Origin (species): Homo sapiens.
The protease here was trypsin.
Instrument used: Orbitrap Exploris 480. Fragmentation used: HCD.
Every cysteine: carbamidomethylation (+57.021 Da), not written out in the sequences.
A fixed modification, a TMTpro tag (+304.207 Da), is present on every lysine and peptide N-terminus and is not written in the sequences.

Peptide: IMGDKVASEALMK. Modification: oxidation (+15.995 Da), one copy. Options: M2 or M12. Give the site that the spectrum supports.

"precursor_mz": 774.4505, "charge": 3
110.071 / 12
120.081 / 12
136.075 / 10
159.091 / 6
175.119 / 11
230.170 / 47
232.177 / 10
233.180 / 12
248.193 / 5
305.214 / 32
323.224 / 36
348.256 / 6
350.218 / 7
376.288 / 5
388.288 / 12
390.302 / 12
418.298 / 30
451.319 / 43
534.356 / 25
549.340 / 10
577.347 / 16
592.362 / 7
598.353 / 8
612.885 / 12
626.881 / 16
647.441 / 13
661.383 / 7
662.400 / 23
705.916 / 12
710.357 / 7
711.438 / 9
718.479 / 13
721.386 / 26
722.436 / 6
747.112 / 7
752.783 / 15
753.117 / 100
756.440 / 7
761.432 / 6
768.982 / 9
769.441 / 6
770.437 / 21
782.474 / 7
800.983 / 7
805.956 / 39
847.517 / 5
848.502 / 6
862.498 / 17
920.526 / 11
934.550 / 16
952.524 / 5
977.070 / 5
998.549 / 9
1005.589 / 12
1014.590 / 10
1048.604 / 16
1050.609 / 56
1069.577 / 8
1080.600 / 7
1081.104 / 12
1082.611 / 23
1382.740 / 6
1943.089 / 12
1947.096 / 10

It is on M12, making the peptide IMGDKVASEALM[+15.9949]K. Ion(s) b7²⁺ at 662.400, b4 at 721.386 and b10²⁺ at 805.956: match for M12, no match for M2.

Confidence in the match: 0.99
Peak identities: 753.117: p-CH4SO³⁺, 451.319: y1, 805.956: b10²⁺, 305.214: whole tag, 418.298: b1, 721.386: b4, 534.356: y2-CH4SO, 662.400: b7²⁺, 770.437: b9²⁺, 862.498: b11²⁺, 626.881: b6²⁺, 577.347: b5²⁺, 934.550: y6-CH4SO, 647.441: y3-CH4SO, 718.479: y4-CH4SO, 390.302: a1, 1005.589: y7-CH4SO, 705.916: b8²⁺, 920.526: y12-CH4SO²⁺, 549.340: b2, 768.982: y9-CH4SO²⁺, 711.438: y3, 998.549: y6, 598.353: y2, 1069.577: y7, 800.983: y9²⁺, 782.474: y4, 761.432: b9-H2O²⁺, 847.517: y5-CH4SO, 952.524: y12²⁺